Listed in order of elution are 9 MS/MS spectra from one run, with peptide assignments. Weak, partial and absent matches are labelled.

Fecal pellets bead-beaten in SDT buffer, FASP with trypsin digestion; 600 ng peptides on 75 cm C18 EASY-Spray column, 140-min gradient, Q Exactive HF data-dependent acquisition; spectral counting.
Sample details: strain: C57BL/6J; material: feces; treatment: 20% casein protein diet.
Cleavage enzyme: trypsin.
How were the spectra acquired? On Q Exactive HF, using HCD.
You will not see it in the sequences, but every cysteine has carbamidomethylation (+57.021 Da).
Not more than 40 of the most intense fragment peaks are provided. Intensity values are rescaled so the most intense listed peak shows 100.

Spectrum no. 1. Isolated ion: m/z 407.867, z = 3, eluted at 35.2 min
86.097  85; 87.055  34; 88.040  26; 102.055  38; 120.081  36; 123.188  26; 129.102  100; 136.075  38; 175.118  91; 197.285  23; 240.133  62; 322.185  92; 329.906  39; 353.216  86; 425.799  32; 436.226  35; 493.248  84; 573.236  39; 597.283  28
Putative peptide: unknown

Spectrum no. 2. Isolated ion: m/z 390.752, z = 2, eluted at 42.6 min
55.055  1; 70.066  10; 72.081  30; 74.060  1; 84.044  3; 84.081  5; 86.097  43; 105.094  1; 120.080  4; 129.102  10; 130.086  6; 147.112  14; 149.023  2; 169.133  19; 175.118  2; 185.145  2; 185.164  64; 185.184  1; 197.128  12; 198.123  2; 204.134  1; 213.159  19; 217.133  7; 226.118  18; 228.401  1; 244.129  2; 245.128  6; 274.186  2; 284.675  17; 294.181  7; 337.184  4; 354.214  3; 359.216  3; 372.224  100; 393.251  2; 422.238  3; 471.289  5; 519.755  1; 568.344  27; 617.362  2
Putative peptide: VLPVPQK, 70%
Matched peaks: 372.224 [y3] | 185.164 [a2] | 86.097 [imm L/I] | 72.081 [imm V] | 568.344 [y5] | 169.133 [internal PV-CO] | 213.159 [b2] | 226.118 [internal PQ] | 284.675 [y5^2] | 147.112 [y1] | 197.128 [internal PV] | 70.066 [imm P] | 129.102 [y1-H2O] | 294.181 [internal PVP] | 130.086 [y1-NH3] | 471.289 [y4] | 84.081 [imm K-NH3] | 84.044 [imm Q-NH3] | 354.214 [y3-H2O] | 422.238 [internal PVPQ] | 198.123 [internal PQ-CO] | 617.362 [b6-NH3]

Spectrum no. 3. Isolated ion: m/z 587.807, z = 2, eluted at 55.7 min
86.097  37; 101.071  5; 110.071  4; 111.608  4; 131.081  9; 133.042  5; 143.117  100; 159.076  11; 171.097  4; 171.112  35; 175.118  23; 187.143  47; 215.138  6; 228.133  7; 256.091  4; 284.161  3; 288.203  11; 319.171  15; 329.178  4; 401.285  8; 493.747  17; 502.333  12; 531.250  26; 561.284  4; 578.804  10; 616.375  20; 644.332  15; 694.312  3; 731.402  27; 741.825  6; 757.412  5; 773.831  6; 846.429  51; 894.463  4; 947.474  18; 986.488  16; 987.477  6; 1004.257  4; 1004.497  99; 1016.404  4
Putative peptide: GLGTDDNTLIR, 99%
Matched intensity: 75%
Bonds covered: 9 of 10
Matched peaks: 143.117 [a2] | 1004.497 [y9] | 846.429 [y7] | 86.097 [imm L/I] | 171.112 [b2] | 731.402 [y6] | 175.118 [y1] | 616.375 [y5] | 947.474 [y8] | 493.747 [y9-H2O^2] | 986.488 [y9-H2O] | 502.333 [y4] | 159.076 [internal GT] | 288.203 [y2] | 578.804 [p-H2O^2] | 131.081 [internal GT-CO] | 401.285 [y3] | 228.133 [b3] | 987.477 [y9-NH3] | 329.178 [b4]
Probably mixed in: TLCM(ox)ESEHILPDGSR, charge 3, m/z 587.60; its peaks: 215.138 [b2] | 319.171 [y3] | 531.250 [y5] | 644.332 [y6] | 757.412 [y7]

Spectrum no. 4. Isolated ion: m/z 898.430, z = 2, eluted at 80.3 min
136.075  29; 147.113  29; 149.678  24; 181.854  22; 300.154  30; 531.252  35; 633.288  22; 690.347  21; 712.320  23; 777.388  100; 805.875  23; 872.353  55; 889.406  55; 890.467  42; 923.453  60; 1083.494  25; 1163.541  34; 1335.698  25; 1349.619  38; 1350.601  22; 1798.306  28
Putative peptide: no confident match

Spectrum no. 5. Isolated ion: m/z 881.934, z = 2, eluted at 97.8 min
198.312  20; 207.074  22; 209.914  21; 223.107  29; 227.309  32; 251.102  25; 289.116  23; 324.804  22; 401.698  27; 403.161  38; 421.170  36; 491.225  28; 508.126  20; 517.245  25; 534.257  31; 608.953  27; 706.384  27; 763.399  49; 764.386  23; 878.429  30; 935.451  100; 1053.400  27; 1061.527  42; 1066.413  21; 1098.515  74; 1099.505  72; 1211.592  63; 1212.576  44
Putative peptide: unknown

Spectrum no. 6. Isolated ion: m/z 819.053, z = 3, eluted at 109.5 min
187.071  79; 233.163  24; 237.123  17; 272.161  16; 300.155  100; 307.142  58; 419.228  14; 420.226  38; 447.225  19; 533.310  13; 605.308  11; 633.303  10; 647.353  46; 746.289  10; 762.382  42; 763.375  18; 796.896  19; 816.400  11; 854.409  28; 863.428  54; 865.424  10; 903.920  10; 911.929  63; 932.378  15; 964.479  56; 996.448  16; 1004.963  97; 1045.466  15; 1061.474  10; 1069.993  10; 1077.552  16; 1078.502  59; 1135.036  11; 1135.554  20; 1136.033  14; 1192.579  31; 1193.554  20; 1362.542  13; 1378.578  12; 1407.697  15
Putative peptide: unassigned

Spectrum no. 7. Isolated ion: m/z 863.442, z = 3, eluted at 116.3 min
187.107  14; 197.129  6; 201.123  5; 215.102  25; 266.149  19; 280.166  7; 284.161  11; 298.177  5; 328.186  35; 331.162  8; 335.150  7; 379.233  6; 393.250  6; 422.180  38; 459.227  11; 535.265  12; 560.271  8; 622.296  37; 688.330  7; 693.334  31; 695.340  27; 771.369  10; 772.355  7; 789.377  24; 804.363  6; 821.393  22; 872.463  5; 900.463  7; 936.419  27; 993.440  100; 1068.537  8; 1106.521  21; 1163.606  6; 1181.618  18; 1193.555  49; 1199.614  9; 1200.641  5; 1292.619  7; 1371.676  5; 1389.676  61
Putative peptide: DVLMTQTPLSLPVSLGDQASISCR, 98%
Matched intensity: 95%
Bonds covered: 18 of 23
Matched peaks: 993.440 [y9] | 1389.676 [y13] | 1193.555 [y11] | 422.180 [y3] | 622.296 [y5] | 328.186 [b3] | 693.334 [y6] | 936.419 [y8] | 695.340 [y13^2] | 215.102 [b2] | 789.377 [b7] | 821.393 [y7] | 1106.521 [y10] | 266.149 [internal PVS-H2O] | 1181.618 [b11-H2O] | 187.107 [a2] | 535.265 [y4] | 284.161 [internal PVS] | 459.227 [b4] | 771.369 [b7-H2O] | 560.271 [b5] | 1068.537 [b10-H2O] | 331.162 [internal TQT] | 1292.619 [y12] | 900.463 [y17^2] | 335.150 [y2] | 688.330 [b6] | 280.166 [internal PLS-H2O] | 772.355 [b7-NH3] | 197.129 [internal PV] | 804.363 [y7-NH3] | 201.123 [internal LS] | 1371.676 [y13-H2O] | 298.177 [internal PLS]

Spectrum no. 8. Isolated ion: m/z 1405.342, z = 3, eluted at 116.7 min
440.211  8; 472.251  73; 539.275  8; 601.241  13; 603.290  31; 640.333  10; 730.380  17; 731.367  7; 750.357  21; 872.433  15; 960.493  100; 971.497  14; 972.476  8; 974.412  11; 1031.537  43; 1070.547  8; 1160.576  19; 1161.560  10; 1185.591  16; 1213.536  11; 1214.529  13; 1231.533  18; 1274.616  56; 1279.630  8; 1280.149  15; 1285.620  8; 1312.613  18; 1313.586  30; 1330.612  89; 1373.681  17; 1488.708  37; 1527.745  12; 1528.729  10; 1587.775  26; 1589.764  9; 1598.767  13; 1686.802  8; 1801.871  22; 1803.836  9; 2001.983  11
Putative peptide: no peptide assigned

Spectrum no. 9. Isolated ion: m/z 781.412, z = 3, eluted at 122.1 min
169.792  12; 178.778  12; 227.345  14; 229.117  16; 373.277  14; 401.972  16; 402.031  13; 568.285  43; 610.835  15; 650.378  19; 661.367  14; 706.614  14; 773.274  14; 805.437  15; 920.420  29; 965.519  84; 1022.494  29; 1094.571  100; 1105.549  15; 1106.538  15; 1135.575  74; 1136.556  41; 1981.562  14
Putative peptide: unidentified